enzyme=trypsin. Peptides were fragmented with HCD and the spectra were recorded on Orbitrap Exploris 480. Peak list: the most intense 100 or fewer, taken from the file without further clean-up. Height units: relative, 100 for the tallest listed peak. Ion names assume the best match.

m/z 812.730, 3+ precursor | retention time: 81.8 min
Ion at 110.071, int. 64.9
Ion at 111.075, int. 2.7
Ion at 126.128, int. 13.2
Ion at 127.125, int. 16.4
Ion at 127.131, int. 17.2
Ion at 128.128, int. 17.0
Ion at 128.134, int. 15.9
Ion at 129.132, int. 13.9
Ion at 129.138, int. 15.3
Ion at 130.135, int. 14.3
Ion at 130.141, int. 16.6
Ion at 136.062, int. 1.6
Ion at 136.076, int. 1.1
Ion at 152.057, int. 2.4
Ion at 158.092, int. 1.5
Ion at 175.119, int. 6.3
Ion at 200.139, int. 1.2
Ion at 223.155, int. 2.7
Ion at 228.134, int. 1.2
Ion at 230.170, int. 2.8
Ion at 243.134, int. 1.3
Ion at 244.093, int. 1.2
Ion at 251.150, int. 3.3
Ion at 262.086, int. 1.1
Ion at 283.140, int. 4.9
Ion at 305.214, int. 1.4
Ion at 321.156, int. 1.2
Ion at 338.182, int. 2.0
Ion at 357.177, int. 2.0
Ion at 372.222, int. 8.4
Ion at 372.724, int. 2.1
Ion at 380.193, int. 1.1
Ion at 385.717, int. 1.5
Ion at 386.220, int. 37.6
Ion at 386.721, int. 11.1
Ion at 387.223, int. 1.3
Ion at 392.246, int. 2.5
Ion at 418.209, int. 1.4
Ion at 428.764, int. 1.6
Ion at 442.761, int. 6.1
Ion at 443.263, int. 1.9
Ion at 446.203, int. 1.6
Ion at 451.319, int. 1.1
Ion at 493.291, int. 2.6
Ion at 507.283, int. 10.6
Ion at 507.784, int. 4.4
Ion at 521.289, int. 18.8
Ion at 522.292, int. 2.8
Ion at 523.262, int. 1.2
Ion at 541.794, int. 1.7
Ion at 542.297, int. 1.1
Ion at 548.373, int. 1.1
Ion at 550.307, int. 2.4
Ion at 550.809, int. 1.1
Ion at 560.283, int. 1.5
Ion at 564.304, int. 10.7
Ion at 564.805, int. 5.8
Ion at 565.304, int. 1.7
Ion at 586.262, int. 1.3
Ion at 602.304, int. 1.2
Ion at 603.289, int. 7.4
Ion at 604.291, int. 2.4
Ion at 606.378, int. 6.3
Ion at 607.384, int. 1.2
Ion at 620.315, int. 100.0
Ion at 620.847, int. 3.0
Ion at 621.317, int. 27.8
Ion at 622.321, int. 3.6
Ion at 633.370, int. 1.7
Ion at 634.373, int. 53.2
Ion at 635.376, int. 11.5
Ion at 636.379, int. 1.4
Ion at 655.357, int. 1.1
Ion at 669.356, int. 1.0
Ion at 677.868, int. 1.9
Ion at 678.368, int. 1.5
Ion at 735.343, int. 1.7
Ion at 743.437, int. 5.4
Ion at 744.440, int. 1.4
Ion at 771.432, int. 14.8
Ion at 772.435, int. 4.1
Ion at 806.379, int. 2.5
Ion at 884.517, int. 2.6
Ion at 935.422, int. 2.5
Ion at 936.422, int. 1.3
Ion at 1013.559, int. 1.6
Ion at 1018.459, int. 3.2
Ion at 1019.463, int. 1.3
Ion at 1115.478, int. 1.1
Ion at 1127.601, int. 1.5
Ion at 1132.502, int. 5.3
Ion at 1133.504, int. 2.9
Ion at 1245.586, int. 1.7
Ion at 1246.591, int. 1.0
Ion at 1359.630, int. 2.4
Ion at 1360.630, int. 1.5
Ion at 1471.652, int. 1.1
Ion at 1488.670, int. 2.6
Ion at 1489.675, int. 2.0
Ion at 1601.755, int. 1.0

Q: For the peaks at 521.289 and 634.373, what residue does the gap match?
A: The step is 113.084; leucine or isoleucine (L/I) has residue mass 113.084 and matches it.

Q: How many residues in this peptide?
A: Its length is 18 residues.

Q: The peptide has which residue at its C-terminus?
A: Arginine, i.e. R.

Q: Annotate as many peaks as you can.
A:
m/z 175.119: y1
m/z 338.182: y2
m/z 523.262: y4
m/z 620.315: y5
m/z 735.343: y6
m/z 806.379: y7
m/z 935.422: y8
m/z 392.246: b1
m/z 521.289: b2
m/z 634.373: b3
m/z 771.432: b4
m/z 386.220: b4++
m/z 884.517: b5
m/z 442.761: b5++
m/z 1013.559: b6
m/z 507.283: b6++
m/z 1127.601: b7
m/z 564.304: b7++
m/z 620.847: b8++
m/z 677.868: b9++
m/z 158.092: y1-NH3
m/z 321.156: y2-NH3
m/z 603.289: y5-NH3
m/z 1018.459: y9-CH4SO
m/z 1132.502: y10-CH4SO
m/z 1245.586: y11-CH4SO
m/z 1359.630: y12-CH4SO
m/z 1488.670: y13-CH4SO
m/z 1601.755: y14-CH4SO
m/z 669.356: b9-NH3++
m/z 493.291: a2
m/z 606.378: a3
m/z 743.437: a4
m/z 200.139: int NL-CO
m/z 223.155: int LH-CO
m/z 228.134: int NL
m/z 243.134: int EL
m/z 244.093: int EN
m/z 251.150: int LH
m/z 262.086: int NM[+15.9949]
m/z 283.140: int PGQ
m/z 357.177: int IEN
m/z 380.193: int ELH
m/z 446.203: int PGQY
m/z 110.071: imm H
m/z 136.076: imm Y
m/z 305.214: whole tag
m/z 126.128: reporter ion
m/z 127.125: reporter ion
m/z 127.131: reporter ion
m/z 128.128: reporter ion
m/z 128.134: reporter ion
m/z 129.132: reporter ion
m/z 129.138: reporter ion
m/z 130.135: reporter ion
m/z 130.141: reporter ion
m/z 111.075: imm H isotope
m/z 386.721: b4++ isotope
m/z 387.223: b4++ 2nd isotope
m/z 443.263: b5++ isotope
m/z 507.784: b6++ isotope
m/z 522.292: b2 isotope
m/z 564.805: b7++ isotope
m/z 565.304: b7++ 2nd isotope
m/z 604.291: y5-NH3 isotope
m/z 607.384: a3 isotope
m/z 621.317: y5 isotope
m/z 622.321: y5 2nd isotope
m/z 635.376: b3 isotope
m/z 636.379: b3 2nd isotope
m/z 678.368: b9++ isotope
m/z 744.440: a4 isotope
m/z 772.435: b4 isotope
m/z 936.422: y8 isotope
m/z 1019.463: y9-CH4SO isotope
m/z 1133.504: y10-CH4SO isotope
m/z 1246.591: y11-CH4SO isotope
m/z 1360.630: y12-CH4SO isotope
m/z 1489.675: y13-CH4SO isotope

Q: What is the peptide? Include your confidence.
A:
- [+304.2071]-SELHIENLNM[+15.9949]EADPGQYR: secure, 99%

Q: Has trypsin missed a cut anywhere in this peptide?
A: No, none.

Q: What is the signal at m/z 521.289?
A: m/z 521.289 is labelled b2, which refers to the first 2 residues (SE), charge 1+.

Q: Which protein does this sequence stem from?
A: Basigin (BSG, P35613), residues 283 to 300.

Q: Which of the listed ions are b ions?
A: b1, b2, b3, b4, b5, b6, b7, b8 and b9.